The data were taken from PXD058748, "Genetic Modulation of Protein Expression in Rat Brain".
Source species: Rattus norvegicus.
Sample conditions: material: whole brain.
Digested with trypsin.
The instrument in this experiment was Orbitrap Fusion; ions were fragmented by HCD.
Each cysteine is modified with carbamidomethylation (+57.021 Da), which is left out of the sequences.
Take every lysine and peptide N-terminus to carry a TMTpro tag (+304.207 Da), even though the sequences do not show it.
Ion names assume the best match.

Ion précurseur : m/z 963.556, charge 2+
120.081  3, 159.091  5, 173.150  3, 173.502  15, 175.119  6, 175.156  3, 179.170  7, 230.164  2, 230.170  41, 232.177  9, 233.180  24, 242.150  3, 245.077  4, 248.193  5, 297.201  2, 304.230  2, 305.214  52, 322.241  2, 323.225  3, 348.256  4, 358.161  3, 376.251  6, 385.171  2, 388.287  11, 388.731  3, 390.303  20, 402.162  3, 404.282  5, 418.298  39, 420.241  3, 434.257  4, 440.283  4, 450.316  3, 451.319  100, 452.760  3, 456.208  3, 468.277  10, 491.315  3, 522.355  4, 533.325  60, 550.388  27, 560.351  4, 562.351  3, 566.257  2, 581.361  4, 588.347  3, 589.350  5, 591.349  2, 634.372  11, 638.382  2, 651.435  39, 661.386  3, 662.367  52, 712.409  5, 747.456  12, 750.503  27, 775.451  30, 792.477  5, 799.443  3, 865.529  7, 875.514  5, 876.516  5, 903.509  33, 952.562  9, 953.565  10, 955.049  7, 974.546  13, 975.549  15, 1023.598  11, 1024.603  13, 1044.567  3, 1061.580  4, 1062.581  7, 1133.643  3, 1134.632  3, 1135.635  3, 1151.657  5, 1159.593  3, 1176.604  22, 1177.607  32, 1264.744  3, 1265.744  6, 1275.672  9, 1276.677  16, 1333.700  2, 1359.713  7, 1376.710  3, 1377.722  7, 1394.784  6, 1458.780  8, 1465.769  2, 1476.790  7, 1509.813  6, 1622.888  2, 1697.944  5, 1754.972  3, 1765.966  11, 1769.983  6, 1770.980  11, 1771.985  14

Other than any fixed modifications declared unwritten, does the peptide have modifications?
Nope.

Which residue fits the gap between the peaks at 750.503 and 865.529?
The interval measures 115.026 and matches aspartate (D), residue mass 115.027.

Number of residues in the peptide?
It has 12 residues.

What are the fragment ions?
451.319 → y1 +K
550.388 → y2 +V
651.435 → y3 +T
750.503 → y4 +V
865.529 → y5 +D
952.562 → y6 +S
1023.598 → y7 +A
1151.657 → y8 +Q
1264.744 → y9 +L
418.298 → b1 +L
533.325 → b2 +D
662.367 → b3 +E
775.451 → b4 +L
903.509 → b5 +Q
974.546 → b6 +A
1061.580 → b7 +S
1176.604 → b8 +D
1275.672 → b9 +V
1376.710 → b10 +T
1133.643 → y8-H2O
1134.632 → y8-NH3
390.303 → a1
634.372 → a3
747.456 → a4
875.514 → a5
955.049 → p-NH3^2+
242.150 → internal-LQ
245.077 → internal-DE
358.161 → internal-DEL
402.162 → internal-QASD
305.214 → cleaved tag
876.516 → a5 iso1
953.565 → y6 iso1
975.549 → b6 iso1
1024.603 → y7 iso1
1135.635 → y8-NH3 iso1

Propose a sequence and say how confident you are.
LDELQASDVTVK, secure, 99%

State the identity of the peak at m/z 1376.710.
Ion: b10. m/z: 1376.710. Corresponds to the first 10 residues (LDELQASDVT), charge 1+.

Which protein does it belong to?
Nucleoprotein TPR (Tpr, F1MA98), residues 166 to 177.

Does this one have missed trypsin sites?
None were missed.